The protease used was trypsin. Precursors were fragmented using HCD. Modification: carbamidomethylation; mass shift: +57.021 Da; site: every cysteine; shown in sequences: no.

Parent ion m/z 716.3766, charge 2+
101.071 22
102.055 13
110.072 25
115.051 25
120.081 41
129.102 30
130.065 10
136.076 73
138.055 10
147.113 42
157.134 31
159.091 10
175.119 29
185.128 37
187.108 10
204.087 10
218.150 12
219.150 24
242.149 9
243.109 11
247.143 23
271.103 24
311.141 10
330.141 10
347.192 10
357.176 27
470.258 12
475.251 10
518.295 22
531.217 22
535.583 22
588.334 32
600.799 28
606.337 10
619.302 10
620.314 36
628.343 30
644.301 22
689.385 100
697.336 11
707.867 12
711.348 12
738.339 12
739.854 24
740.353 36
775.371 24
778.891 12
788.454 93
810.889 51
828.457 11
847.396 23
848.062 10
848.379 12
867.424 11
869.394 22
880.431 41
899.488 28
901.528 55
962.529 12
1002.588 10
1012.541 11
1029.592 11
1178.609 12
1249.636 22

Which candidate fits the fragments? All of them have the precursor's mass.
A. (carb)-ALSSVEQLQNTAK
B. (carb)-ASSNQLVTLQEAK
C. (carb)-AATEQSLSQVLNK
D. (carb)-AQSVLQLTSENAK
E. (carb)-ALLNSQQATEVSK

Chosen: B ((carb)-ASSNQLVTLQEAK). Counting the matched b and y ions gives 3 for A, 12 for B, 2 for C, 5 for D and 2 for E.

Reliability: confident
Matched peaks: 101.071 immonium Q, 102.055 immonium E, 115.051 b1, 129.102 y1-H2O, 147.113 y1, 218.150 y2, 271.103 b3-H2O, 330.141 internal SNQ, 347.192 y3, 475.251 y4, 531.217 b5, 588.334 y5, 644.301 b6, 689.385 y6, 707.867 parent-NH3²⁺, 788.454 y7, 901.528 y8, 1029.592 y9